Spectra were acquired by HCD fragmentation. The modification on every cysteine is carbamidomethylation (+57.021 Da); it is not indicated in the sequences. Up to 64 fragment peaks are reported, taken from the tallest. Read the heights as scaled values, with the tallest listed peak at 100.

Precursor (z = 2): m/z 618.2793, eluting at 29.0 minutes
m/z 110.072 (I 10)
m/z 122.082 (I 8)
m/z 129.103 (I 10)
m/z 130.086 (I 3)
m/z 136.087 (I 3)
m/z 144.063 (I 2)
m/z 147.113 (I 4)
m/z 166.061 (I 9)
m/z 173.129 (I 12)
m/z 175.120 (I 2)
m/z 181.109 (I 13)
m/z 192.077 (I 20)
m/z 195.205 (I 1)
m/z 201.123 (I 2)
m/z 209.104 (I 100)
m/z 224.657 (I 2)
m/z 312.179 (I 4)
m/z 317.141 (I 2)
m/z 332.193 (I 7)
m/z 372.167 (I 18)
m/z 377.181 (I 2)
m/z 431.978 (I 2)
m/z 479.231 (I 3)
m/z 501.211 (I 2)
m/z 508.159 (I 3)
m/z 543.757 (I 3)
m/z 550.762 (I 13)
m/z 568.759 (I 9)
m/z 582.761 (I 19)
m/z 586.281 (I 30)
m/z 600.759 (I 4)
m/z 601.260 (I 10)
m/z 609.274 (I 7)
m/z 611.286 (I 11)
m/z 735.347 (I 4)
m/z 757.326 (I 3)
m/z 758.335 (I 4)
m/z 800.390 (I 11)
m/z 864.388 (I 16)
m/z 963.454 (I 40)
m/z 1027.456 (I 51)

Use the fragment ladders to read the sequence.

Precursor m/z = 618.2793, charge = 2+, neutral mass = 1234.544 Da.

We read the y series from the C-terminus, starting from water plus a proton (19.018):
y1 147.113: +128.095 = K
y3 332.193: +185.080 = a gap, perhaps A + N, or G + Q
y4 479.231: +147.038 = M(+15.99)
y6 735.347: +256.116 = a mass that would fit Q + Q
y7 864.388: +129.041 = E
y8 1027.456: +163.068 = Y
Difference between MH+ and the last y ion: 208.10 = a gap, perhaps A + H

The b ladder begins at 1.007 (a proton) and is read from the N-terminus:
b2 209.104: +208.097 = a gap, perhaps A + H
b3 372.167: +163.063 = Y
b4 501.211: +129.044 = E
b6 757.326: +256.115 = a mass that would fit Q + Q

From these steps alone: [208.097 Da]YE[256.115 Da]M(+15.99)[185.080 Da]K.

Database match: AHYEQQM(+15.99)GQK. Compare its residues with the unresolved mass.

AH weighs 208.096, for the gap of 208.097.
QQ weighs 256.117, for the gap of 256.115.
GQ weighs 185.080, for the gap of 185.080.
Total: 1234.540 Da calculated, 1234.544 Da from the precursor.

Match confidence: confident
Assignments: y1 147.113; y3 332.193; y4 479.231; y6 735.347; y7 864.388; y8 1027.456; y9++ 582.761; b2 209.104; b3 372.167; b4 501.211; b6 757.326; y1-H2O 129.103; y1-NH3 130.086; y7-CH4SO 800.390; y8-CH4SO 963.454; y9-CH4SO++ 550.762; a2 181.109; p-CH4SO++ 586.281; p-H2O++ 609.274; immonium H 110.072